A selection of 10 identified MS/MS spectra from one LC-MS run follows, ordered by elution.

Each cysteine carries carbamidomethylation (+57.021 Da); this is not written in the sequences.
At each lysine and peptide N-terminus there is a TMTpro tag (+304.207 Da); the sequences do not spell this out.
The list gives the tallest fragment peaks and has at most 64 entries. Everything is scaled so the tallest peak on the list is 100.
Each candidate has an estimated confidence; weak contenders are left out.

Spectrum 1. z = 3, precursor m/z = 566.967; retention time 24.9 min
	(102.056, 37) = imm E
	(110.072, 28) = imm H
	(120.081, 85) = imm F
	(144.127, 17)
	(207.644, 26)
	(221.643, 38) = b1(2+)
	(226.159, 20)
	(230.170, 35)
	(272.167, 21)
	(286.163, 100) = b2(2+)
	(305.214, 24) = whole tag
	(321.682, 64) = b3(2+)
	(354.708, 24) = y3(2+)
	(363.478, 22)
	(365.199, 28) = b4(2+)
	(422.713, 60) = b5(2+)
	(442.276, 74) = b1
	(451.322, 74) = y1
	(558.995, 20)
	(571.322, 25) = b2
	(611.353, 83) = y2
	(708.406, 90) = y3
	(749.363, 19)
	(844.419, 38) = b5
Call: HEASDFPCK [confident]
Measured neutral mass: 1697.879 Da

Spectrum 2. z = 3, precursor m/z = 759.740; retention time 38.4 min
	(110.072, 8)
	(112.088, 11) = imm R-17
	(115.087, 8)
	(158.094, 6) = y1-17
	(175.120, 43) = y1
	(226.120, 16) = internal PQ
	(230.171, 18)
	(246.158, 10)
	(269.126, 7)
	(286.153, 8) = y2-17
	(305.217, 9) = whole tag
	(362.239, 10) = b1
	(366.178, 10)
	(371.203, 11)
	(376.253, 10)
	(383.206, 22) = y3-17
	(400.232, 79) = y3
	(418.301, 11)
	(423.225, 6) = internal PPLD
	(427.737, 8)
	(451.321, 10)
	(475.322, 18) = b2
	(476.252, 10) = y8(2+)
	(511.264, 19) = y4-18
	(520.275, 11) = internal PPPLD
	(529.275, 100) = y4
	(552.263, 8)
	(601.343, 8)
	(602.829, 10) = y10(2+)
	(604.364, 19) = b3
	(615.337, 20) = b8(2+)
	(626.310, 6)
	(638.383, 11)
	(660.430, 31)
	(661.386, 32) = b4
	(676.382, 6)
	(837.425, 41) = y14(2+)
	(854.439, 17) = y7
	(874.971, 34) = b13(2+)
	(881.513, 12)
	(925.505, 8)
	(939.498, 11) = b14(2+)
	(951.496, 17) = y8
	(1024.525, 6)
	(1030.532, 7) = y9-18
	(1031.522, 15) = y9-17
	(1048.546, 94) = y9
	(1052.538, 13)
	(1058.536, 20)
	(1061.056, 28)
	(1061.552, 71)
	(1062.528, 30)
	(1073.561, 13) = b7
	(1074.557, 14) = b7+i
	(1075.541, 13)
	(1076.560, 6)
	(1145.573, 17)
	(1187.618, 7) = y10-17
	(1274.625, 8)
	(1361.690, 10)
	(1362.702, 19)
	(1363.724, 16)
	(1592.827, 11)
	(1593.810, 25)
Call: GLEGPWERPPPLDEPQR [confident]
Measured neutral mass: 2276.198 Da

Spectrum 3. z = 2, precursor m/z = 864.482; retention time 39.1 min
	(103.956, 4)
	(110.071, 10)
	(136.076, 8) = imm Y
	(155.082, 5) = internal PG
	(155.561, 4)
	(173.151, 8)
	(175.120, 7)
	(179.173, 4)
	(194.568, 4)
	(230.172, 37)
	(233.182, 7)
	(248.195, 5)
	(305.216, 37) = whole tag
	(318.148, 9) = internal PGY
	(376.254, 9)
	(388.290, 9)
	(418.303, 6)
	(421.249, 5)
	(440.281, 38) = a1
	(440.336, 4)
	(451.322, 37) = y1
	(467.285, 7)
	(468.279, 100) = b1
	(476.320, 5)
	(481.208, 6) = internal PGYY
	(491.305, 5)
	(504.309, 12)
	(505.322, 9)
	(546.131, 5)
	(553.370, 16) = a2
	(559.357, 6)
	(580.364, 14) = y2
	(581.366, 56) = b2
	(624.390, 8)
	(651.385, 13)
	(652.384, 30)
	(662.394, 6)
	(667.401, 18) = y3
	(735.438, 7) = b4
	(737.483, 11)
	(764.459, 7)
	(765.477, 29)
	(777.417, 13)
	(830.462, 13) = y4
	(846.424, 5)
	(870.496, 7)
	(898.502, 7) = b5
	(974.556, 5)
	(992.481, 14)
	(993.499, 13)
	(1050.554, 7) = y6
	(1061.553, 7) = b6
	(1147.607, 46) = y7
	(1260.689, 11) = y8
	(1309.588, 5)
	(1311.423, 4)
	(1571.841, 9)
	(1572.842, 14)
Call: YLPGYYSEK [confident]
Measured neutral mass: 1726.949 Da

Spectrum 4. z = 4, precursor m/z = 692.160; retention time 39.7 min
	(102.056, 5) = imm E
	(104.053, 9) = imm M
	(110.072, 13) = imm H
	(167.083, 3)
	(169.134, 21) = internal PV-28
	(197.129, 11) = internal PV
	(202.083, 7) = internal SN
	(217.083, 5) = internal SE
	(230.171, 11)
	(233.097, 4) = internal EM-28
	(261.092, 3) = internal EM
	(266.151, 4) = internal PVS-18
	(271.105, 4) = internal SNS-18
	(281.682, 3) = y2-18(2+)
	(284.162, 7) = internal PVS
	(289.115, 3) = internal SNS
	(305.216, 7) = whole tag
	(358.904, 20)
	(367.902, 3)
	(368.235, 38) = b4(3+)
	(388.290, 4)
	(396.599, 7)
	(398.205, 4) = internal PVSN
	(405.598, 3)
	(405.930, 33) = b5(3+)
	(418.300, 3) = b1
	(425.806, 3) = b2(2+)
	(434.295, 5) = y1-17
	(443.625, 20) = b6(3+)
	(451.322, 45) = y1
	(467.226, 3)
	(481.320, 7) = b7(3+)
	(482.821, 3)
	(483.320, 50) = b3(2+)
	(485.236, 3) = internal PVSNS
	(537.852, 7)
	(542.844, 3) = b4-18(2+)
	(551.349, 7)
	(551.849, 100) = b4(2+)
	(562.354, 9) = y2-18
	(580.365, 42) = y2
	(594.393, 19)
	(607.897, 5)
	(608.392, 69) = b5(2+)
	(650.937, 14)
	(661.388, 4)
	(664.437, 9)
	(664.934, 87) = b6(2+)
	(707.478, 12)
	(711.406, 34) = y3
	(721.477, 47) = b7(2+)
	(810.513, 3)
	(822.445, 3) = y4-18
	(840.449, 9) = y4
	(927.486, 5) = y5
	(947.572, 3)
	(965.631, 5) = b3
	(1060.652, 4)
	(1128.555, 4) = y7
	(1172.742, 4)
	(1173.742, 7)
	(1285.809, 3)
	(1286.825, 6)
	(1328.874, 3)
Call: LKDHLLIPVSNSEMEK [confident]
Measured neutral mass: 2764.611 Da

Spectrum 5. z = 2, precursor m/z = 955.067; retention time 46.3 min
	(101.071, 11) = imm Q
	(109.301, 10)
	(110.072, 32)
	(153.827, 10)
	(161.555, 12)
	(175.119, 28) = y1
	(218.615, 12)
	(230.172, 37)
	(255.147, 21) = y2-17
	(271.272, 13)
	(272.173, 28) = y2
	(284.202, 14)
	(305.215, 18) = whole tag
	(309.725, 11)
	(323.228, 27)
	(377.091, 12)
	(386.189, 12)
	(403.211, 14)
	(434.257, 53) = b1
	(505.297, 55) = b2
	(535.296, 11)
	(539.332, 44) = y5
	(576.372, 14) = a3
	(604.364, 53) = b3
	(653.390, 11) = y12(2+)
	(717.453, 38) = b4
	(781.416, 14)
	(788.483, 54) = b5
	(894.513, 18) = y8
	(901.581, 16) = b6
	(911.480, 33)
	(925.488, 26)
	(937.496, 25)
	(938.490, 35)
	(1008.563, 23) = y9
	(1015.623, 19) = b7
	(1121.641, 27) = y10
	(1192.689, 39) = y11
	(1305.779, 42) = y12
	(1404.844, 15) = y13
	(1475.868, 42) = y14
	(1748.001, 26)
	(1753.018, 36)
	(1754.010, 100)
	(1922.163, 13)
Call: EAVLALNIQNPGIPR [confident]
Measured neutral mass: 1908.119 Da

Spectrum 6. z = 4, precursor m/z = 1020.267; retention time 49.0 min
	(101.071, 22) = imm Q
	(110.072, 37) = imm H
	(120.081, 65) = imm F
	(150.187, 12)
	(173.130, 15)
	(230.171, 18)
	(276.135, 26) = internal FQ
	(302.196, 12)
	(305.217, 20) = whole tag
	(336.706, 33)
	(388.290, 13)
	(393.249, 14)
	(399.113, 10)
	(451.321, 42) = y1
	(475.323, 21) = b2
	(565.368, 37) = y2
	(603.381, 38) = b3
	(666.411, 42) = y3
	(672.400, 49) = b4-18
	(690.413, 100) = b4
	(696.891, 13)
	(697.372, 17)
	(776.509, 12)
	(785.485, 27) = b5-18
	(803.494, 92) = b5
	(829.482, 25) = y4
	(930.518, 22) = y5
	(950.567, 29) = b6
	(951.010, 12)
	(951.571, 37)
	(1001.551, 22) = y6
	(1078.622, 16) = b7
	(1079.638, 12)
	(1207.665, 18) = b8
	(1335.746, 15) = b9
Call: GLQSIFQEQGMTESVHTWQDHGYLATYTNK [fairly confident]
Measured neutral mass: 4077.039 Da

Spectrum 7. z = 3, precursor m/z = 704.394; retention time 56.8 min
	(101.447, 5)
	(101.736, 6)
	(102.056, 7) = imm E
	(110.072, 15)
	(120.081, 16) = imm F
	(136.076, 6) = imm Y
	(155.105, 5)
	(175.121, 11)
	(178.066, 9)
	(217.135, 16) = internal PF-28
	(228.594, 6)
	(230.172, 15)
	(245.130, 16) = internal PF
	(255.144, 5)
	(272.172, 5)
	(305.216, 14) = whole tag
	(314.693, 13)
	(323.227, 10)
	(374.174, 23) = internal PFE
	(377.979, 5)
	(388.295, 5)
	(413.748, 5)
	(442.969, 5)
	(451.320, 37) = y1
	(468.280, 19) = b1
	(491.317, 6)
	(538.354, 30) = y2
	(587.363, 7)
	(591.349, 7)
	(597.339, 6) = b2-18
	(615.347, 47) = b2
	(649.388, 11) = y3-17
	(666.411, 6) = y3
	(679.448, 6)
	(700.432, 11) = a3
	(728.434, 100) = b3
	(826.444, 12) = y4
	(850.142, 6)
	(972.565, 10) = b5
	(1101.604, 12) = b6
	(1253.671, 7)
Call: YFLPFELACQSK [confident]
Measured neutral mass: 2110.160 Da

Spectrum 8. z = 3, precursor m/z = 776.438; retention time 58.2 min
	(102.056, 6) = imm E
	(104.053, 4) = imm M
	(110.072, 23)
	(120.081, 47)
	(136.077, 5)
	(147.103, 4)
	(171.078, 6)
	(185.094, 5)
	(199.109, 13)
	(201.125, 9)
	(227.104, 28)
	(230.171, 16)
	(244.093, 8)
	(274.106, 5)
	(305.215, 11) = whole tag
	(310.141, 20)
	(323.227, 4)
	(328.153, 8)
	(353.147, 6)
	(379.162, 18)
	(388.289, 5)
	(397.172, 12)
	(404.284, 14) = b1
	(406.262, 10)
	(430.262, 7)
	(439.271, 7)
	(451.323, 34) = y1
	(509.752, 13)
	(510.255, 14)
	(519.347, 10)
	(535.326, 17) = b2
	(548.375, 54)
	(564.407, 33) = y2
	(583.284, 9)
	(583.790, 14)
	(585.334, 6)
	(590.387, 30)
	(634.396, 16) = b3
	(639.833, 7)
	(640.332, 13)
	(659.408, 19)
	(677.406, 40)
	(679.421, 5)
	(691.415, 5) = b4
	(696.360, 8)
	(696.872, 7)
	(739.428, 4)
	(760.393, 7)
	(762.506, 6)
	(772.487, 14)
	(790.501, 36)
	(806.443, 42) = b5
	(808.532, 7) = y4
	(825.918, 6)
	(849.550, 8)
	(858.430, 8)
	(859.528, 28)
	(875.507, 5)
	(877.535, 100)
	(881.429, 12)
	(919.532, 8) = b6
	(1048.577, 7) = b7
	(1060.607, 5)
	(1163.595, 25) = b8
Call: VMVGDLEDINEMIIK [confident]
Measured neutral mass: 2326.292 Da

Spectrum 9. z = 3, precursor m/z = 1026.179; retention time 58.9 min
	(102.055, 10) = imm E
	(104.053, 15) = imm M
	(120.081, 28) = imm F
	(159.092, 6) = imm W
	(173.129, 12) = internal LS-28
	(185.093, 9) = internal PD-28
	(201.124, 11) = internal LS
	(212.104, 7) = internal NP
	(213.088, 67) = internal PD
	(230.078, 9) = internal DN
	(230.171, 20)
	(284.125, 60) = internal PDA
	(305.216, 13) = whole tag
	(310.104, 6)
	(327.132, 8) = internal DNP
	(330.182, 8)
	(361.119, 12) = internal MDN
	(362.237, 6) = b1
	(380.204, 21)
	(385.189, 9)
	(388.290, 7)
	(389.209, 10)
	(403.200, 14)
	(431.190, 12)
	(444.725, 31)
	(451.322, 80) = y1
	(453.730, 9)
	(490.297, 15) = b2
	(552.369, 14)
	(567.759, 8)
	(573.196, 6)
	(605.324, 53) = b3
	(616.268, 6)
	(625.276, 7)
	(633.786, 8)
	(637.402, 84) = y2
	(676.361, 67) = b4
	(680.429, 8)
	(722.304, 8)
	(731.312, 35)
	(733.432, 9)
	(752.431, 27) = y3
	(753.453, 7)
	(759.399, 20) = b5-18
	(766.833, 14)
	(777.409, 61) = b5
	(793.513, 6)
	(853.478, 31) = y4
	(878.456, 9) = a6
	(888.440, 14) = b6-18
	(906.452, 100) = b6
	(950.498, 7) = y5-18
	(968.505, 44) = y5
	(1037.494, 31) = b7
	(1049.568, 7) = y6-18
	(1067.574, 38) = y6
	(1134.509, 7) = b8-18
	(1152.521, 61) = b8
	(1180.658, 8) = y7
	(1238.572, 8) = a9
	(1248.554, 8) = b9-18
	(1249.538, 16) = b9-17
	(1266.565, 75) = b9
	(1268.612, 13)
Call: GQDATEMDNPDAFLSIVDTDWK [confident]
Measured neutral mass: 3075.515 Da

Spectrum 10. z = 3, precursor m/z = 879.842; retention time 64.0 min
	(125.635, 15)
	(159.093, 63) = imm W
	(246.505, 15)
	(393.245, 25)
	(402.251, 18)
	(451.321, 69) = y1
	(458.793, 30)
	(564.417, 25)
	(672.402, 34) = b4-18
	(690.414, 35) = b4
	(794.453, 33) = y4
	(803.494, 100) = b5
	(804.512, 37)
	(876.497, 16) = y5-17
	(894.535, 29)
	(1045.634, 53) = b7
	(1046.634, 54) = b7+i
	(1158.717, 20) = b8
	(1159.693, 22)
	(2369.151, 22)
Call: NGLTLIELWEGLTVDDIK [fairly confident]
Measured neutral mass: 2636.504 Da

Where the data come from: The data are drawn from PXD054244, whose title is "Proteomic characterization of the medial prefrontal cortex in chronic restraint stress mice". Derived from Mus musculus. Conditions of this sample: material: medial prefrontal cortex. Proteins were cut into peptides with trypsin. Instrument of acquisition: Orbitrap Fusion Lumos.